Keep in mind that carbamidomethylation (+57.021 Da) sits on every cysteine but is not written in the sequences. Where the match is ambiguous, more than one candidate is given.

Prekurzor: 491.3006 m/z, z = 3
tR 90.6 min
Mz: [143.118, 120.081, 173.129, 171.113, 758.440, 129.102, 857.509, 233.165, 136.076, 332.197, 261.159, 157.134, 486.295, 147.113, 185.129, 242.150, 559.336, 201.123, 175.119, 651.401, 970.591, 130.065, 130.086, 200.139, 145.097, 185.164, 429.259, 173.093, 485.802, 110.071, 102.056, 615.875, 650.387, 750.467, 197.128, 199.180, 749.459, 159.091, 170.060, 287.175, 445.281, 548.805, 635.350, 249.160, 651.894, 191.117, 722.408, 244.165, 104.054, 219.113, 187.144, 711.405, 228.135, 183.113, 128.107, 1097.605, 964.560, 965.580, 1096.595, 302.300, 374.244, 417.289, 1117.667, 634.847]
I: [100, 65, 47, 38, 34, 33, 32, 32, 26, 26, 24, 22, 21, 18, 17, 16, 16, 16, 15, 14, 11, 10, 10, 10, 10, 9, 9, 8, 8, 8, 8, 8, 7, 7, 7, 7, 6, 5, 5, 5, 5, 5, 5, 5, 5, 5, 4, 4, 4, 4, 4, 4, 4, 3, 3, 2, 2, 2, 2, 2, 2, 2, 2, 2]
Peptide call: GLALFIVGSKPLEK (confidence 99%)
Calculated monoisotopic mass: 1470.8810 Da
Error: -0.7 ppm
Share of listed intensity explained: 68%
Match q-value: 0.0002
Order not shown by the fragments: G1-L2, G8-K10, P11-E13
Identified fragments:
y1 147.113
y4 486.295
y7 758.440
y8 857.509
y8^2+ 429.259
y9 970.591
y9^2+ 485.802
y10 1117.667
y10^2+ 559.336
y11^2+ 615.875
y12^2+ 651.401
b2 171.113
b3 242.150
y1-18 129.102
y1-17 130.086
y2-17^2+ 130.065
a2 143.118
int. LA-28 157.134
int. LA 185.129
int. LF-28 233.165
int. LF 261.159
int. ALF 332.197
int. LFI 374.244
int. LALF 445.281
imm(E) 102.056
imm(F) 120.081

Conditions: The sample was digested using trypsin.